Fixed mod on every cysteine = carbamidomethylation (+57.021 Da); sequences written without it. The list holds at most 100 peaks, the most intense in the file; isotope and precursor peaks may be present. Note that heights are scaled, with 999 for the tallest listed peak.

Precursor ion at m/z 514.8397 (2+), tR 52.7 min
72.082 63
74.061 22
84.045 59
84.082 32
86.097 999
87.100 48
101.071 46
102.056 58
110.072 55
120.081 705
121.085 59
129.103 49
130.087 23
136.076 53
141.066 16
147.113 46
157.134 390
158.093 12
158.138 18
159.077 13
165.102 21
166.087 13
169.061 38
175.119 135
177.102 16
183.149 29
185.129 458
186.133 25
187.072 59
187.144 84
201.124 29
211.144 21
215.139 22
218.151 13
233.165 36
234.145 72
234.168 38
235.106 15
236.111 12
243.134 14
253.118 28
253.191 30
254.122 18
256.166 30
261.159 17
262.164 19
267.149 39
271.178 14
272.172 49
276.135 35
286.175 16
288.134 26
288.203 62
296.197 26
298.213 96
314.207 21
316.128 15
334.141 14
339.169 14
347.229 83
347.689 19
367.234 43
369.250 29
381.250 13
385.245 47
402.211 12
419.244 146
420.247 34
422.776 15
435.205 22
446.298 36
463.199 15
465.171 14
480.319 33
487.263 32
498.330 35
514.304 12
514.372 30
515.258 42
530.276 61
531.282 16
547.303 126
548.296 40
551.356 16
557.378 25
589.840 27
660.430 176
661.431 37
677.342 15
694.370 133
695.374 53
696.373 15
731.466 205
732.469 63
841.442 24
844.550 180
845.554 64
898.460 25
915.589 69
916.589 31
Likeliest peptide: LALALTVISK [0.99]
Organism: Photorhabdus laumondii | Neutral mass: 1027.665 Da
Explained peaks: y1 +K at 147.113 | y2 +S at 234.145 | y3 +I at 347.229 | y4 +V at 446.298 | y6 +LT at 660.430 | y7 +A at 731.466 | y8 +L at 844.550 | y8++ at 422.776 | y9 +A at 915.589 | b2 +LA at 185.129 | b3 +L at 298.213 | b4 +A at 369.250 | y1-H2O at 129.103 | y1-NH3 at 130.087 | a2 at 157.134 | internal-LT-CO at 187.144 | internal-TV at 201.124 | internal-LT at 215.139 | internal-ALA at 256.166 | internal-ALT at 286.175 | internal-LTV-H2O at 296.197 | internal-LTV at 314.207 | internal-ALTV at 385.245 | immonium V at 72.082 | immonium T at 74.061 | immonium K-NH3 at 84.082 | immonium L/I at 86.097 | immonium L/I isotope at 87.100 | a2 isotope at 158.138 | b2 isotope at 186.133 | y6 isotope at 661.431 | y7 isotope at 732.469 | y8 isotope at 845.554 | y9 isotope at 916.589

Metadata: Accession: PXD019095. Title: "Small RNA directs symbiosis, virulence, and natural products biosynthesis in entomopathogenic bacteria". This one is from Photorhabdus laumondii. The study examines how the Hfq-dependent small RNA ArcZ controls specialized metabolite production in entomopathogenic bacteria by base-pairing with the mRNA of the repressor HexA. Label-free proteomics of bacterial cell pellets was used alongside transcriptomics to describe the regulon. Enzyme used for proteolysis: trypsin. The experiment used Q Exactive as its mass spectrometer.